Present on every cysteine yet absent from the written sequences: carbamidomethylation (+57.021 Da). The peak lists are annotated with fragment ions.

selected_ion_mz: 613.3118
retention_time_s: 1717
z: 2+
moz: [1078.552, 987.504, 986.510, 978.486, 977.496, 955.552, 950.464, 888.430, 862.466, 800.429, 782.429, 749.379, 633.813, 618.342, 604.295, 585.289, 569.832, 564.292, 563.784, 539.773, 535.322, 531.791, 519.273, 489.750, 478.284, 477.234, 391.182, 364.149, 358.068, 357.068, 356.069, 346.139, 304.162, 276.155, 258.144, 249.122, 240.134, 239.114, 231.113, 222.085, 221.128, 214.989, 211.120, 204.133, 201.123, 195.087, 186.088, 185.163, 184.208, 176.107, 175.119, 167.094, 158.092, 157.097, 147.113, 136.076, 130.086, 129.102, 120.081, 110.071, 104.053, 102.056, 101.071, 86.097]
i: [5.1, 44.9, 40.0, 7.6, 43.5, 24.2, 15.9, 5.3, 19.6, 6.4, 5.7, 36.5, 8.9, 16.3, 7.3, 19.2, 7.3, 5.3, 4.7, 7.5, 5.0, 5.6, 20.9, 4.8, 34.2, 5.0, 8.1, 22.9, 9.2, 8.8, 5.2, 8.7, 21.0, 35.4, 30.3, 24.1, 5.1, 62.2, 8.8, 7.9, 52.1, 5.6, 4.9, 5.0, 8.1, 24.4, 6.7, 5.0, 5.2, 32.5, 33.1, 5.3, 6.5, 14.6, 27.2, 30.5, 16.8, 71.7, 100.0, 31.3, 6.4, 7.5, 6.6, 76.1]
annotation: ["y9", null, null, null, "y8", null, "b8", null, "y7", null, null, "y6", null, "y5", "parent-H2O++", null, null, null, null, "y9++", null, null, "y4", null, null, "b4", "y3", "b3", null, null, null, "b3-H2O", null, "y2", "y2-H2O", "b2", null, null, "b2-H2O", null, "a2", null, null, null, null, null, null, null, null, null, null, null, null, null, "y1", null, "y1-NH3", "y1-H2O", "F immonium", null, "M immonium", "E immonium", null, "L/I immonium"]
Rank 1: FTDLMVKDEK (confident)
PTMs: none | Molecular formula: C54H88N12O18S | Neutral mass: 1224.609 Da

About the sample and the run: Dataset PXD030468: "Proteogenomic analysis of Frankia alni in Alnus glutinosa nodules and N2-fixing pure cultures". Pellets lysed in LDS buffer with bead-beating, short SDS-PAGE, single-band in-gel reduction, iodoacetamide alkylation and trypsin digestion. NanoLC C18 60 min gradient on a Q Exactive HF, Top20 data-dependent acquisition, spectral counting. The sample: organism: Frankia alni; strain: ACN14a. The protease here was trypsin. The mass spectrometer used for acquisition was Q Exactive HF.